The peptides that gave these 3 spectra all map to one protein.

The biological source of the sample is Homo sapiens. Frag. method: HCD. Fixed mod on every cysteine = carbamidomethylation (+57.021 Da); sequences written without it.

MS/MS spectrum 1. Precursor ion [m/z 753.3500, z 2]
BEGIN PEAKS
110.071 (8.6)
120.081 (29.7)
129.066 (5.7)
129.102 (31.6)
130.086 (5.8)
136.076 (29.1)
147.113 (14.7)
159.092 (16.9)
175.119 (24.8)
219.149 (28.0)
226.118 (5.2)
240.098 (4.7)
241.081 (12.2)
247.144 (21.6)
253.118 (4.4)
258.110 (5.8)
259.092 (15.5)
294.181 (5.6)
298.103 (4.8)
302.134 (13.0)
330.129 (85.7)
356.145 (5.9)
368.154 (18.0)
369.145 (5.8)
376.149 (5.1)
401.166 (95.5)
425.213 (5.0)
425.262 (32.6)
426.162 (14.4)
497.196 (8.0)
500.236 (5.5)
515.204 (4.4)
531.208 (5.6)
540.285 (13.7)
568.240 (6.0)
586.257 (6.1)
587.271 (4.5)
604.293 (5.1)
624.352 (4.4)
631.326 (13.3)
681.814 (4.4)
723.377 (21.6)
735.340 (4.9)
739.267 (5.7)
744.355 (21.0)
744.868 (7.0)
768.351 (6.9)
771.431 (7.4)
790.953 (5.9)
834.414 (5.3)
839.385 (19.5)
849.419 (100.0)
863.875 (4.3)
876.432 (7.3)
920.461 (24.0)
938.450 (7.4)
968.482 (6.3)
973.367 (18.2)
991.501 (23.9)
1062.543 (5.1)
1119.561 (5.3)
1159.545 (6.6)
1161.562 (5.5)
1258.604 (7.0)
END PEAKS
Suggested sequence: EEGAGAAAPPDDHLR
Posterior probability: 99%
Assignments: y7 at 849.419; y3 at 425.262; y1 at 175.119; y8 at 920.461; y9 at 991.501; precursor-H2O^2 at 744.355; b2 at 259.092; b5-H2O at 426.162; y4 at 540.285; b2-H2O at 241.081; Imm-H at 110.071; b6-H2O at 497.196; b7 at 586.257; b7-H2O at 568.240; b4-H2O at 369.145; internal-EGA at 258.110; y11 at 1119.561; y10 at 1062.543; y7^2 at 425.213; y6-NH3 at 735.340; b3-H2O at 298.103; internal-EGA-H2O at 240.098; b6 at 515.204

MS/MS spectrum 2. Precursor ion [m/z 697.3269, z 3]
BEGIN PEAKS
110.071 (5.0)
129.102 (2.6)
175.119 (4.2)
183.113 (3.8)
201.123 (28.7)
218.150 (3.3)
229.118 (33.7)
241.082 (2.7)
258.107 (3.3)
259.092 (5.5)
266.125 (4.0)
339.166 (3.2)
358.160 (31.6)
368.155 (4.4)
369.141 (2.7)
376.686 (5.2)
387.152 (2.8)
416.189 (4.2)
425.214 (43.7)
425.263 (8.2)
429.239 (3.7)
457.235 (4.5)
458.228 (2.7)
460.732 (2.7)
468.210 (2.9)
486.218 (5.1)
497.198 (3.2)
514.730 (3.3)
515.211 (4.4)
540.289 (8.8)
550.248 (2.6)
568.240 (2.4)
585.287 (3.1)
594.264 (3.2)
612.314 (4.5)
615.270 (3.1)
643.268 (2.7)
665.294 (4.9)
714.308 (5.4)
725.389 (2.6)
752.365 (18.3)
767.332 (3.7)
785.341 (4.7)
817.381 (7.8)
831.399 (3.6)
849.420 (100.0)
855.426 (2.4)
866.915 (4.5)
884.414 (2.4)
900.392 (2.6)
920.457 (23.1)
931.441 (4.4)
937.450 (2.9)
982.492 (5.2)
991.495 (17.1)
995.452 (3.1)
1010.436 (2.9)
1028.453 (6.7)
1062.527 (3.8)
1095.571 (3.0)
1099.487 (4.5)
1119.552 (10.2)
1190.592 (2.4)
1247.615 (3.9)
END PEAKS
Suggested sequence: VEEVGAEEGAGAAAPPDDHLR
Posterior probability: 99%
Assignments: y7 at 849.420; y7^2 at 425.214; b2 at 229.118; b3 at 358.160; a2 at 201.123; y8 at 920.457; y6 at 752.365; y9 at 991.495; y11 at 1119.552; y4 at 540.289; y3 at 425.263; y17^2 at 817.381; b11 at 1028.453; internal-EE at 259.092; y6^2 at 376.686; Imm-H at 110.071; y18^2 at 866.915; b12 at 1099.487; y19^2 at 931.441; y1 at 175.119; y13 at 1247.615; y10 at 1062.527; internal-GAE at 258.107; b6 at 585.287; b11-H2O at 1010.436; internal-GAEE at 387.152; y8^2 at 460.732; internal-EE-H2O at 241.082; b9 at 900.392; y12 at 1190.592

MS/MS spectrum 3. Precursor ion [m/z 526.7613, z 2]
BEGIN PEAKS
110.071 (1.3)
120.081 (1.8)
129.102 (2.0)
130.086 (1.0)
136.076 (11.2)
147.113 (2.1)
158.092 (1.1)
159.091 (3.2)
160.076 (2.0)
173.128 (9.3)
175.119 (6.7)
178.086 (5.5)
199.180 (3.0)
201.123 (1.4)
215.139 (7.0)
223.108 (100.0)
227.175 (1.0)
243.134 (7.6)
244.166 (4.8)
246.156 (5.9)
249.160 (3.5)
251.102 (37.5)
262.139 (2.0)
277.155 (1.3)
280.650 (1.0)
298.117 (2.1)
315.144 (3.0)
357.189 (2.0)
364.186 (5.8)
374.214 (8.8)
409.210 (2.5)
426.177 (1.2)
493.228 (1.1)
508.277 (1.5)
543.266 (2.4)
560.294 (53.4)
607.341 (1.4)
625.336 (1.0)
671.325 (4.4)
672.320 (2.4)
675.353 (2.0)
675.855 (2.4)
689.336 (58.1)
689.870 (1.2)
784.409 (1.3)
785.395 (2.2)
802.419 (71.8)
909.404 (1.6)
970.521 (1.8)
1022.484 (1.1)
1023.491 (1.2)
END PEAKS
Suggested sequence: SYLEWQAR
Posterior probability: 99%
Assignments: a2 at 223.108; y6 at 802.419; y5 at 689.336; y4 at 560.294; b2 at 251.102; Imm-Y at 136.076; y3 at 374.214; internal-LE at 243.134; internal-LE-CO at 215.139; y1 at 175.119; y2 at 246.156; b3 at 364.186; y5-H2O at 671.325; internal-YL-CO at 249.160; Imm-W at 159.091; internal-WQ at 315.144; y4-NH3 at 543.266; y6-NH3 at 785.395; y3-NH3 at 357.189; y6-H2O at 784.409; internal-YL at 277.155; y1-NH3 at 158.092; b4 at 493.228; y4^2 at 280.650

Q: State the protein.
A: Protein FAM167A (FAM167A, Q96KS9).

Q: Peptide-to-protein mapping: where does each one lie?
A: VEEVGAEEGAGAAAPPDDHLR (8-28), EEGAGAAAPPDDHLR (14-28), SYLEWQAR (45-52).

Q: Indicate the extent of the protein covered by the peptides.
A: 14% (29 of 214 residues).